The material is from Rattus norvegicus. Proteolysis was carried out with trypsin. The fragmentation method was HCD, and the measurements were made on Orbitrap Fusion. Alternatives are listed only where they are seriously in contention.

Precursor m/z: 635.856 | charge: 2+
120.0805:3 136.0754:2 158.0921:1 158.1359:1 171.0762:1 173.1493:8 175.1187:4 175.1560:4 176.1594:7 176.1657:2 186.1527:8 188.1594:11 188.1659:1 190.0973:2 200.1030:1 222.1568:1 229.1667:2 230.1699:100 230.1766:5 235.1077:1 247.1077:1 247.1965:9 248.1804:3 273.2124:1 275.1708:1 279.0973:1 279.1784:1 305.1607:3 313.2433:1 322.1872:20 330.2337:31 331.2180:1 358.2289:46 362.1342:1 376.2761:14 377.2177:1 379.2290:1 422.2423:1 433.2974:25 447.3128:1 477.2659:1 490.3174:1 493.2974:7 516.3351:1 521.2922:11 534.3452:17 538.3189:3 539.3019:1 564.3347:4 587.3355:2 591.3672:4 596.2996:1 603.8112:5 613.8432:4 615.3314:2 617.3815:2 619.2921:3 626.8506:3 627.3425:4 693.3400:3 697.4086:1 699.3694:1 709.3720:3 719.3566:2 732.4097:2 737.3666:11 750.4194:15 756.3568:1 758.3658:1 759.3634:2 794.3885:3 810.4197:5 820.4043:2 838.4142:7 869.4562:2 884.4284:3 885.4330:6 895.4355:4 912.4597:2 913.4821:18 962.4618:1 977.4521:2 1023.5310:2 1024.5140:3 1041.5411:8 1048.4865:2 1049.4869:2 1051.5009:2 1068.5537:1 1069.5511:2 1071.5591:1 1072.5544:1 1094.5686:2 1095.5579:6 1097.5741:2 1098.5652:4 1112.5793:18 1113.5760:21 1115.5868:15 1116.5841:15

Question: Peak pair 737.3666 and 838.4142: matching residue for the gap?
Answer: They sit 101.0476 apart, and that matches threonine (T) (residue mass 101.0477).

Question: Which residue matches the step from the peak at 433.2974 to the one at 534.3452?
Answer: Difference 101.0478, in line with threonine (T) (residue mass 101.0477).

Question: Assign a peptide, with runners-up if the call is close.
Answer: (+229.16)-QYDTTGK(+229.16)
Confidence in the match: 0.95

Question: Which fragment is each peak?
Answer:
376.2761,y1
433.2974,y2
534.3452,y3
750.4194,y5
913.4821,y6
358.2289,b1
521.2922,b2
737.3666,b4
838.4142,b5
895.4355,b6
516.3351,y3-H2O
617.3815,y4-H2O
732.4097,y5-H2O
619.2921,b3-NH3
719.3566,b4-H2O
820.4043,b5-H2O
330.2337,a1
493.2974,a2
709.3720,a4
810.4197,a5
626.8506,prec-H2O 2+
627.3425,prec-NH3 2+
136.0754,immonium Y
230.1699,intact tag

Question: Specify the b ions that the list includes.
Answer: b1, b2, b4, b5 and b6.

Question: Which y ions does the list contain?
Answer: y1, y2, y3, y5 and y6.

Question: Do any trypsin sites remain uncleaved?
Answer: No missed cleavages.